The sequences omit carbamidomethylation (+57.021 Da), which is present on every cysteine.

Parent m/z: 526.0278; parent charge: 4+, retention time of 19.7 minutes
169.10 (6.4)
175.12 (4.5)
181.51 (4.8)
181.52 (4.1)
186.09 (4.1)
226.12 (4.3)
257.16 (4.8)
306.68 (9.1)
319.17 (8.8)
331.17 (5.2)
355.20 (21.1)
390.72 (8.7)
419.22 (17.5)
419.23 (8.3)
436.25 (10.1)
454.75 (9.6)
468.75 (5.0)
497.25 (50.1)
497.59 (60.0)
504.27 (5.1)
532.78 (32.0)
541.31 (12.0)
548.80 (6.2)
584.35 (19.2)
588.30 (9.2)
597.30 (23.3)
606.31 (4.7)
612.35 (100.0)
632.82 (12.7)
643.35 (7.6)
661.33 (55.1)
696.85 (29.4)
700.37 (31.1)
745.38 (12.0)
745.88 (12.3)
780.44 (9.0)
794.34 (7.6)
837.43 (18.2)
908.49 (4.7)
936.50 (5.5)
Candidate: SSRPLAPAGAEGAVHGGGGSPLR
Estimated confidence: 99%
Modifications: none; Formula: C88H145N31O29; Monoisotopic mass: 2100.0824 Da; Error: -0.2 ppm; Bond coverage: 14 of 22; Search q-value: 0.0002; Source protein: AAA+ ATPase domain-containing protein (CHLRE_06g297850v5, A0A2K3DQQ4); Residues: 149-171; Order not fixed by the main ion series: S1-R3, P4-L5, G17-L22
Peak identities:
169.10 (6.4) internal AP
175.12 (4.5) y1
181.51 (4.8) unknown
181.52 (4.1) unknown
186.09 (4.1) unknown
226.12 (4.3) internal PAG
257.16 (4.8) unknown
306.68 (9.1) b6++
319.17 (8.8) unknown
331.17 (5.2) b3
355.20 (21.1) b7++
390.72 (8.7) b8++
419.22 (17.5) y9++
419.23 (8.3) b9++
436.25 (10.1) unknown
454.75 (9.6) b10++
468.75 (5.0) y10++
497.25 (50.1) y17+++
497.59 (60.0) y17+++ iso1
504.27 (5.1) y11++
532.78 (32.0) y12++
541.31 (12.0) b5
548.80 (6.2) unknown
584.35 (19.2) a6
588.30 (9.2) y13-H2O++
597.30 (23.3) y13++
606.31 (4.7) unknown
612.35 (100.0) b6
632.82 (12.7) y14++
643.35 (7.6) y7
661.33 (55.1) y15++
696.85 (29.4) y16++
700.37 (31.1) y8
745.38 (12.0) y17++
745.88 (12.3) y17++ iso1
780.44 (9.0) b8
794.34 (7.6) unknown
837.43 (18.2) y9
908.49 (4.7) b10
936.50 (5.5) y10

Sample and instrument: Sample organism: Chlamydomonas reinhardtii. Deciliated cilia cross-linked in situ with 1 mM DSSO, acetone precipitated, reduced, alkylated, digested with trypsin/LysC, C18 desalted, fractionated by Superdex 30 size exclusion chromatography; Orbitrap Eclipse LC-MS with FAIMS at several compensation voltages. Sample details: strain: CC-4422 (dhc1b-3, mt+); genotype: dhc1b-3 temperature-sensitive dynein-2 heavy chain mutant; material: cilia; treatment: 34 °C for 10 hours, in situ DSSO cross-linking; medium: Tris-acetate-phosphate (TAP); extract: DSSO cross-linked peptides, size exclusion chromatography fraction; fraction: SEC C4. Digest: trypsin. MS used: Orbitrap Eclipse.